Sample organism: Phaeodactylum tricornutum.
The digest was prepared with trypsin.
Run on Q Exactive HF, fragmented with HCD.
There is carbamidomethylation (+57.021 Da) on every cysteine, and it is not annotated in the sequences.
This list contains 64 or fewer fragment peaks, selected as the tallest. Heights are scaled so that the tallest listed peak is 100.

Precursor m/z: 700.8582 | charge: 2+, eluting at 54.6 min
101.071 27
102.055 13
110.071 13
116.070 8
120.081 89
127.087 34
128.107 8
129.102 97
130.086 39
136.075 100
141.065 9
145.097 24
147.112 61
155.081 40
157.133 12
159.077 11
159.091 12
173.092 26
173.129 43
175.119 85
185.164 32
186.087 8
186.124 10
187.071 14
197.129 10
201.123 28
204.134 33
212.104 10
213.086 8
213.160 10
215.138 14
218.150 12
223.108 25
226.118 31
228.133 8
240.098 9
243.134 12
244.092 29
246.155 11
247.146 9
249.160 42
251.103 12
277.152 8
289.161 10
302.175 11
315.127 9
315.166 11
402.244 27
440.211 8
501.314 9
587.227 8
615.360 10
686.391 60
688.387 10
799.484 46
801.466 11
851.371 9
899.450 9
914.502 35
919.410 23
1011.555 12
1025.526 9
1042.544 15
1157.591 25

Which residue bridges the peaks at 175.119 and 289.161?
A residue mass of 114.043, that of asparagine (N), matches the observed gap of 114.042.

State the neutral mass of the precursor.
Subtract 1.00728 from the m/z and multiply the result by 2: 1399.702 Da.

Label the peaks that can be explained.
immonium Q (101.071) | a2+ (145.097) | b2-H2O+ (155.081) | b2+ (173.092) | y1+ (175.119) | b3-H2O+ (226.118) | y2+ (289.161) | internal-ADQ (315.127) | y3+ (402.244) | y4+ (501.314) | y5+ (615.360) | y6+ (686.391) | y7+ (799.484) | y8+ (914.502) | y9-NH3+ (1025.526) | y9+ (1042.544) | y10+ (1157.591)

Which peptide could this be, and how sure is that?
ATADQDIANVLNR
How sure: confident

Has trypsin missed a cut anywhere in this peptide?
No missed sites.

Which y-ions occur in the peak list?
y1, y2, y3, y4, y5, y6, y7, y8, y9 and y10.

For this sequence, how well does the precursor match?
That is an error of -2.6 ppm, since the calculated m/z is 700.8601.